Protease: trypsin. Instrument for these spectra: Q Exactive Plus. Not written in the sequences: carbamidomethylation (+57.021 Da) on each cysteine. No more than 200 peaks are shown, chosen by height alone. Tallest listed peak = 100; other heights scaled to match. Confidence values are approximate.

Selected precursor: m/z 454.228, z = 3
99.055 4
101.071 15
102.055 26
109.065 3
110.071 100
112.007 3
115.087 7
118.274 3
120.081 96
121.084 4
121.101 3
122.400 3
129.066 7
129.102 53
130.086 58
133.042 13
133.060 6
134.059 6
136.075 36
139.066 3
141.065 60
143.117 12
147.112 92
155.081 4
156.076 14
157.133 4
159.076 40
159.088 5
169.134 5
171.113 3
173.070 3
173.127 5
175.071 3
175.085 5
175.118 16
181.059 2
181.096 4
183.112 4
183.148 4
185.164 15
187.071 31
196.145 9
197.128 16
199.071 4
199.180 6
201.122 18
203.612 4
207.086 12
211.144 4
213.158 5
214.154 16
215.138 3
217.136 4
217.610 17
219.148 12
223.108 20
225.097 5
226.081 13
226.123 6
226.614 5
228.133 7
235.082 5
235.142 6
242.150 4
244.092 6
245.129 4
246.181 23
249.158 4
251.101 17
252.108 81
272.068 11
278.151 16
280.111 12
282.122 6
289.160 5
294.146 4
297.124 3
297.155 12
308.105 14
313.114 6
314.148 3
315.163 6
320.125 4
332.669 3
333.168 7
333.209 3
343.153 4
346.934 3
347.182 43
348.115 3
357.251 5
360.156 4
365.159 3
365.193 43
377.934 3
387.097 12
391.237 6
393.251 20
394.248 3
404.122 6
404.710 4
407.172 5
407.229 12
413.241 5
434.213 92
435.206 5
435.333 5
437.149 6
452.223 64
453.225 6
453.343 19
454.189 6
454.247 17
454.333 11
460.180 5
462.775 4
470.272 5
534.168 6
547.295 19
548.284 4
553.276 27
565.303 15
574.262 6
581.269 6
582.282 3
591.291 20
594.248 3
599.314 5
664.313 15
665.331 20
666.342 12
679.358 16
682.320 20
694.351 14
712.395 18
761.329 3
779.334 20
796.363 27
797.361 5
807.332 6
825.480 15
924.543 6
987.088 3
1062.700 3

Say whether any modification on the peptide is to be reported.
No reportable modification.

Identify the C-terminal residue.
That is lysine (K).

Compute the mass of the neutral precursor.
1359.662 Da, from (m/z − 1.00728) × 3.

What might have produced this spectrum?
HNLSLNECFVK - firm

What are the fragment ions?
102.055: imm E | 110.071: imm H | 120.081: imm F | 121.084: imm F M+1 | 129.102: y1-H2O | 130.086: y1-NH3 | 133.042: imm C(cam) | 147.112: y1 | 173.127: internal-LS-CO | 183.112: internal-LS-H2O | 197.128: y3^2+ | 201.122: internal-LS | 217.610: b4-H2O^2+ | 226.081: internal-NE-H2O | 226.614: b4^2+ | 228.133: internal-NL | 235.082: b2-NH3 | 244.092: internal-NE | 246.181: y2 | 252.108: b2 | 280.111: internal-CF-CO | 297.155: internal-NLS-H2O | 308.105: internal-CF | 315.163: internal-NLS | 347.182: b3-H2O | 365.193: b3 | 393.251: y3 | 404.122: internal-NEC | 407.172: internal-CFV | 434.213: b4-H2O | 437.149: internal-ECF | 452.223: b4 | 453.225: b4 M+1 | 547.295: b5-H2O | 548.284: b5-NH3 | 553.276: y4 | 565.303: b5 | 664.313: y5-H2O | 679.358: b6 | 682.320: y5 | 779.334: y6-NH3 | 796.363: y6 | 797.361: y6 M+1
Further peaks fit a co-eluting peptide: ADSYVLLEHSVK/3 at m/z 454.24, with 187.071: b2 | 333.209: y3 | 470.272: y4 | 599.314: y5 | 712.395: y6 | 825.480: y7 | 924.543: y8